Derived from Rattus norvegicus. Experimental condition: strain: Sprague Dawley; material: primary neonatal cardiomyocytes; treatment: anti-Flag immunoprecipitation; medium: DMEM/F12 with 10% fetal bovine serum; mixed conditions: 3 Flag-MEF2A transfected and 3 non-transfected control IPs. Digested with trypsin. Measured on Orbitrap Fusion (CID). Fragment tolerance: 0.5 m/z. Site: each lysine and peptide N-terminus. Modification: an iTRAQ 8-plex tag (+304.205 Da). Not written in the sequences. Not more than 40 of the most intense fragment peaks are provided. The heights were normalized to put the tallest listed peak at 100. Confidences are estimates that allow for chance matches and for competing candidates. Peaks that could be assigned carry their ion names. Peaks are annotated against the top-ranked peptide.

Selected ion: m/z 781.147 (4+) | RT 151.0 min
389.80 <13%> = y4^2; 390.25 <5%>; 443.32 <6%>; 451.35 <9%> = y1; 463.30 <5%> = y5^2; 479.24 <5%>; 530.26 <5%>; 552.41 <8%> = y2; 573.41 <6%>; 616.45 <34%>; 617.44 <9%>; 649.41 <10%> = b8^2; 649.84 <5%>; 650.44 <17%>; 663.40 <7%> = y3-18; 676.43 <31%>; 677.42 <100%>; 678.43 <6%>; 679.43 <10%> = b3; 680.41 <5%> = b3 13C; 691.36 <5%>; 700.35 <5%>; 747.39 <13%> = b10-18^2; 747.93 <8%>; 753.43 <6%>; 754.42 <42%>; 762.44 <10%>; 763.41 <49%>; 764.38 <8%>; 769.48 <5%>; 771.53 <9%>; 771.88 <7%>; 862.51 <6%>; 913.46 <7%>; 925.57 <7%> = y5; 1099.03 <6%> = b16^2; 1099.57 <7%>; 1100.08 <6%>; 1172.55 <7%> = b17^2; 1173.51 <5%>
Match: NM(+15.99)IPFDQMTIDDLNEVFPETK, probability 70%; alternatively NMIPFDQM(+15.99)TIDDLNEVFPETK, probability 20%
The site of the modification is ambiguous.
Protein: ATP synthase peripheral stalk subunit d, mitochondrial (Atp5pd, P31399)
Organism: Rattus norvegicus
Observed mass: 3120.559 Da